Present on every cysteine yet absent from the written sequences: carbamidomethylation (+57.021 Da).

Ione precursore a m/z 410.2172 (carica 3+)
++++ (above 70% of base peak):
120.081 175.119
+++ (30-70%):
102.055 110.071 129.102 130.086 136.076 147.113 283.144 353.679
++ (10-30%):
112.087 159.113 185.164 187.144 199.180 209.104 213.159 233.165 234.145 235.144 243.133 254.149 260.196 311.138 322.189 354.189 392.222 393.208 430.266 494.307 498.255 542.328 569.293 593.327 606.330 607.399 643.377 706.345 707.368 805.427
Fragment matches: y1 = 147.113; y2 = 234.145; y4 = 498.255; y5 = 569.293; y6 = 706.345; y6++ = 353.679; y7 = 805.427; y1-H2O = 129.102; y1-NH3 = 130.086; a2 = 233.165; int. HA = 209.104; int. FY-CO = 283.144; int. FY = 311.138; imm H = 110.071; imm F = 120.081; imm Y = 136.076
Potential peptides:
* IFYVHAYTSK (prob. 0.99)
Elemental formula: C60H85N13O15
Calculated monoisotopic mass: 1227.6288 Da
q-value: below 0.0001
Organism: Homo sapiens
Observed mass: 1227.630 Da
Residues the ladder does not order: I1-Y3, Y7-T8

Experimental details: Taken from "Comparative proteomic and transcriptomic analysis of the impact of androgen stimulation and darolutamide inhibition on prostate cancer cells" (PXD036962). Sample source (organism): Homo sapiens. The sample: strain: VCaP; material: prostate cancer cell line. The peptides come from proteins digested with trypsin. The instrument in this experiment was Q Exactive Plus; ions were fragmented by HCD.